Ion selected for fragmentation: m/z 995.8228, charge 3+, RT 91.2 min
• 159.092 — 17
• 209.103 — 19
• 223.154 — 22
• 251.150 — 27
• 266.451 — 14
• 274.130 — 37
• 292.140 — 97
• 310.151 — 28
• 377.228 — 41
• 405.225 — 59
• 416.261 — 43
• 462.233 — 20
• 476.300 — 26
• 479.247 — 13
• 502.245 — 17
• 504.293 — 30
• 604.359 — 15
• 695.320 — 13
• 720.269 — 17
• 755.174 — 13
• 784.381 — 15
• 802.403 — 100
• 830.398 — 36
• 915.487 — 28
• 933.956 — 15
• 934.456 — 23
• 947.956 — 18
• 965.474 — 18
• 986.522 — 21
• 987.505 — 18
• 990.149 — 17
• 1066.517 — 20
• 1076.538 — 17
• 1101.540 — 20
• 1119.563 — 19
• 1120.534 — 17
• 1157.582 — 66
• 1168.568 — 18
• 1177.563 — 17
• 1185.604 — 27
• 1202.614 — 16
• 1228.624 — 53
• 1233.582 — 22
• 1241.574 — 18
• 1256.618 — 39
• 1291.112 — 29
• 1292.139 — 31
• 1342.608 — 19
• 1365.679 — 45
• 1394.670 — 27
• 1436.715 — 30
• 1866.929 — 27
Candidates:
1. GPHLVQSDGT(fo)VPFWAHAGNAIPSSDQIR, 65%
2. GPHLVQS(fo)DGTVPFWAHAGNAIPSSDQIR, 20%
The doubt is over which residue is modified.
Source protein: Protein ERGIC-53 (LMAN1, P49257)
Position in protein: 54-81
Organism: Homo sapiens
Measured neutral mass: 2984.447 Da
Fragment matches for the leading candidate: 416.261 [y3] | 802.403 [y7] | 915.487 [y8] | 986.522 [y9] | 1157.582 [y11] | 1228.624 [y12] | 1365.679 [y13] | 1436.715 [y14] | 1866.929 [y17] | 933.956 [y17++] | 1076.538 [y20++] | 1177.563 [y22++] | 1241.574 [y23++] | 1291.112 [y24++] | 292.140 [b3] | 405.225 [b4] | 504.293 [b5] | 1119.563 [b11] | 784.381 [y7-H2O] | 1168.568 [y22-H2O++] | 274.130 [b3-H2O] | 1101.540 [b11-H2O] | 934.456 [b18-H2O++] | 377.228 [a4] | 476.300 [a5] | 990.149 [precursor-NH3+++] | 209.103 [internal-AH] | 223.154 [internal-HL-CO] | 251.150 [internal-HL] | 502.245 [internal-PFWA] | 159.092 [immonium W]

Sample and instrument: The sample was prepared from Homo sapiens. Conditions of this sample: material: retinal pigment epithelium, organelle-enriched fraction; clinical group: no AMD (Minnesota Grading System stage 1). The peptides come from proteins digested with trypsin. The mass spectrometer used for acquisition was Orbitrap Fusion Lumos.